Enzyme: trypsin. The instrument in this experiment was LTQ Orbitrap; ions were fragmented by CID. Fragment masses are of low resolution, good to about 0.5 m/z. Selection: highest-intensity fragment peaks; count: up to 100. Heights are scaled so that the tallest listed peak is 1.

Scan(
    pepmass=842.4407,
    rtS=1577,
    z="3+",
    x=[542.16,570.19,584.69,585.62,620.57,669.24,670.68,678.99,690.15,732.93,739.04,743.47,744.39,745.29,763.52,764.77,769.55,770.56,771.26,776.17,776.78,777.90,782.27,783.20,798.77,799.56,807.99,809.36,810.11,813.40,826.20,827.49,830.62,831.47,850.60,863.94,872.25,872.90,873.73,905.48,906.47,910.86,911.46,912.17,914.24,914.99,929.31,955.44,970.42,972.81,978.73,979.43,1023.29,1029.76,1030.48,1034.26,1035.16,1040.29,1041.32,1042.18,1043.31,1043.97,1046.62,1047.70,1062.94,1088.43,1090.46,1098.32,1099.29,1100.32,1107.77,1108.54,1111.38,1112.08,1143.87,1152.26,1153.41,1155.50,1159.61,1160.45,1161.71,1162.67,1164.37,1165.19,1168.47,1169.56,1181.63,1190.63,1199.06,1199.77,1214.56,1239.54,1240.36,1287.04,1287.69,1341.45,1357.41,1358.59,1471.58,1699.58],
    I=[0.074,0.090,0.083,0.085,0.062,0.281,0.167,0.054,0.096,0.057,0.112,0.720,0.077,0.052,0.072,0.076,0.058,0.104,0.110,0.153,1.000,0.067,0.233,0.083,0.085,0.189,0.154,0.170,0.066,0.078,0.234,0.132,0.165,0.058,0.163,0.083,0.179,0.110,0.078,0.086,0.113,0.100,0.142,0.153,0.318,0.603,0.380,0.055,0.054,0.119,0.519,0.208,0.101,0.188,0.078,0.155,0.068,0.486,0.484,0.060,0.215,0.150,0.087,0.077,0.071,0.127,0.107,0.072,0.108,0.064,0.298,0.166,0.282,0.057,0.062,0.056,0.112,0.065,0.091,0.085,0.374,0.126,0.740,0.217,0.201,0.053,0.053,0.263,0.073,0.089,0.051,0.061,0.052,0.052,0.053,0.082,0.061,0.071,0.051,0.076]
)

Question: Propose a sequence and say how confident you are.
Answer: VVLEEKKPMMTAKEEISNYTGK (almost certain)

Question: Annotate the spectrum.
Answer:
ion	m/z
b5	570.19
y6	669.24
y12++	670.68
b13++	743.47
y20+++	776.78
y7	782.27
y7 13C	783.20
b14-H2O++	798.77
b14++	807.99
b7-NH3 or y21+++	809.36
y15++	850.60
b15++	872.25
b8-H2O or y16-H2O++	905.48
y8	911.46
y16++	914.24
b16++	929.31
y17++	978.73
b18++	1029.76
y9	1040.29
y18++	1043.31
y19++	1107.77
b20++	1161.71
y20++	1164.37
y10	1168.47
y10 13C	1169.56
y11	1239.54
y11 13C	1240.36
y13	1471.58
y15	1699.58